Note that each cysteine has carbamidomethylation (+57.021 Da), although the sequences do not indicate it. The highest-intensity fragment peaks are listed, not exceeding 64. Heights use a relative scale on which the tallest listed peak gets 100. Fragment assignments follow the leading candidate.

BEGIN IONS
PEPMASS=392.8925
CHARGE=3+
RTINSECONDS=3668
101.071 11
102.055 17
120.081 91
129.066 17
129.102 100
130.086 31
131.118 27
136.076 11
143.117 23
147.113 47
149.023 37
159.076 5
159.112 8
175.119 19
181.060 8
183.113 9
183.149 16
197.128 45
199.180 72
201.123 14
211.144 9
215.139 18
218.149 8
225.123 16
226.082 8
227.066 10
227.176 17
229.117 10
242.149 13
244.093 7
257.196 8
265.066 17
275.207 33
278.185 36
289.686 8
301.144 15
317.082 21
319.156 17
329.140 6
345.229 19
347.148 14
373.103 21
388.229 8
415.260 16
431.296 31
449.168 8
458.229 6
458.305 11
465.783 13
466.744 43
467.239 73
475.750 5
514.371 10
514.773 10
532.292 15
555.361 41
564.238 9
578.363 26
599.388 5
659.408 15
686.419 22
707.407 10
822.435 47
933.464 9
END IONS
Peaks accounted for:
101.071: immonium Q
102.055: immonium E
120.081: immonium F
129.102: y1-H2O+
130.086: y1-NH3+
147.113: y1+
199.180: a2+
227.176: b2+
242.149: internal LQ
244.093: internal QD
257.196: y2-H2O+
275.207: y2+
289.686: y5++
431.296: y4+
449.168: internal DEFG
466.744: y8-H2O++
467.239: y8-NH3++
475.750: y8++
532.292: y9++
578.363: y5+
707.407: y6+
822.435: y7+
933.464: y8-NH3+
Call: ILQDEFGVKK, probability 0.99
Mods: none; Matched intensity: 53%; Bond coverage: 8 of 9; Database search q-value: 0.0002; Neutral mass: 1175.656 Da; Residues the ladder does not order: G7-V8

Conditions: Proteins were digested with trypsin. Fragmentation by HCD; spectra measured on Q Exactive HF.